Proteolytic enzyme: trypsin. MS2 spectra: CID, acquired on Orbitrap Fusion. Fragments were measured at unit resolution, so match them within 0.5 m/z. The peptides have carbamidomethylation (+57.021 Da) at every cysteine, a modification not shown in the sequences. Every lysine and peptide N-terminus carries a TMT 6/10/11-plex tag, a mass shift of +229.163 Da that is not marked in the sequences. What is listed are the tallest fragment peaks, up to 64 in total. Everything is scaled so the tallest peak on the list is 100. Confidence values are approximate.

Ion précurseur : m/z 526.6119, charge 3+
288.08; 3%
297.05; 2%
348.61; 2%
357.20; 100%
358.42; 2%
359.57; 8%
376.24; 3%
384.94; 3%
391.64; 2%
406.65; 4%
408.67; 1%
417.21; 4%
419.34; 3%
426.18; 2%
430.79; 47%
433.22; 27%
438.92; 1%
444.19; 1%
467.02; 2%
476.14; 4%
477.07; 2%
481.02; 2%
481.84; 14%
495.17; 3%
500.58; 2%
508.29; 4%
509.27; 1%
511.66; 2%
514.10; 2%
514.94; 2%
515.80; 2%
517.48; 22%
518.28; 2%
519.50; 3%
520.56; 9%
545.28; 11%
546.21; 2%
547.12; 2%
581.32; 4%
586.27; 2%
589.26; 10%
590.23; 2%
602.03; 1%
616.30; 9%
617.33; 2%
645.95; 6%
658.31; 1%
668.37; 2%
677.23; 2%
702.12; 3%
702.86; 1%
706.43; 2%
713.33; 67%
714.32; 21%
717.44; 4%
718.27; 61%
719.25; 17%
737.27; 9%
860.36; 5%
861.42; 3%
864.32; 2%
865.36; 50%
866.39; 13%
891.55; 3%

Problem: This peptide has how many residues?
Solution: Length: 11 residues.

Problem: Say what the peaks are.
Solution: 288.08 is y2, 417.21 is y3, 545.28 is y4, 616.30 is y5, 713.33 is y6, 357.20 is y6 2+, 860.36 is y7, 430.79 is y7 2+, 495.17 is y8 2+, 476.14 is b2, 589.26 is b3, 718.27 is b4, 865.36 is b5, 433.22 is b5 2+, 481.84 is b6 2+, 517.48 is b7 2+, 581.32 is b8 2+, 645.95 is b9 2+, 508.29 is b7-H2O 2+, 520.56 is prec-H2O 3+, 546.21 is y4 M+1, 590.23 is b3 M+1, 617.33 is y5 M+1, 714.32 is y6 M+1, 719.25 is b4 M+1, 861.42 is y7 M+1, 866.39 is b5 M+1

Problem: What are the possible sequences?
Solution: DMLEFPAQELR, 99%

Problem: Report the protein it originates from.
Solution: Transcription elongation factor SPT5 (SUPT5H, O00267), residues 459 to 469.

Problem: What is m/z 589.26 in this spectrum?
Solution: Peak at m/z 589.26, assigned b3: the first 3 residues (DML), charge 1+.

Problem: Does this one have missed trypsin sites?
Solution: It has none.